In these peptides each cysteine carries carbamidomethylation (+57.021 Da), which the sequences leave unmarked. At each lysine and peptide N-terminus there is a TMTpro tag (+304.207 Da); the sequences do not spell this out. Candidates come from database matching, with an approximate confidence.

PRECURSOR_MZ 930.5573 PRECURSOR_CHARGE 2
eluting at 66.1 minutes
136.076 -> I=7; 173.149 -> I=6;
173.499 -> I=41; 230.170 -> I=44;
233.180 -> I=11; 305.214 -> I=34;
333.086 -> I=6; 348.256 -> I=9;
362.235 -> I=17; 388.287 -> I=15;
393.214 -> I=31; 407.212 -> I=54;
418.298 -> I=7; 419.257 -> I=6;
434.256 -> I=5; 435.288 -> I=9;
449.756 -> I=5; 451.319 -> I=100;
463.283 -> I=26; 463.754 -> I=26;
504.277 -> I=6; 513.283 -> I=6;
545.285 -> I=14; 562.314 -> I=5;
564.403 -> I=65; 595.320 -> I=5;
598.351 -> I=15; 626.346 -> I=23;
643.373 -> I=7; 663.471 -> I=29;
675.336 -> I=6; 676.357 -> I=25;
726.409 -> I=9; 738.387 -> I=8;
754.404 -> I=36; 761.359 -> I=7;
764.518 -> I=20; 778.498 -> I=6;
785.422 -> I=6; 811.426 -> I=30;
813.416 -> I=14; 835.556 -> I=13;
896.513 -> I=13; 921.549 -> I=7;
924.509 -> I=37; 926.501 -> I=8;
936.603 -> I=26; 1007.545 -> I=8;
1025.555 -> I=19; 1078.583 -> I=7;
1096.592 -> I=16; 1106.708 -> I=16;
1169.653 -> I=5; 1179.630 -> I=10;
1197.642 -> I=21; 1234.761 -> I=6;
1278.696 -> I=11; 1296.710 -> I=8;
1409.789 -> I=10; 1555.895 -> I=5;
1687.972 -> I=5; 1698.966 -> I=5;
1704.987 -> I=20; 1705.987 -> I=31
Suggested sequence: GTYQGLTATVLK, 0.99
Molecular formula: C72[13C]14H144N16[15N]4O24; Intensity explained: 59%; Bond coverage: 11 of 11; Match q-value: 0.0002; Precursor neutral mass: 1859.100 Da
Assigned peaks:
- y1, 451.319
- y2, 564.403
- y3, 663.471
- y4, 764.518
- y5, 835.556
- y6, 936.603
- y8, 1106.708
- y9, 1234.761
- b1, 362.235
- b2, 463.283
- b3, 626.346
- b4, 754.404
- b5, 811.426
- b6, 924.509
- b7, 1025.555
- b8, 1096.592
- b9, 1197.642
- b10, 1296.710
- b11, 1409.789
- b7-H2O, 1007.545
- b8-H2O, 1078.583
- b9-H2O, 1179.630
- b10-H2O, 1278.696
- a2, 435.288
- a3, 598.351
- a4, 726.409
- a6, 896.513
- a9, 1169.653
- p-H2O++, 921.549
- imm Y, 136.076
- cleaved tag, 305.214

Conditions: The biological source of the sample is Rattus norvegicus. Conditions of this sample: material: whole brain. Digestion protease: trypsin. Spectra were recorded on Orbitrap Fusion using HCD fragmentation.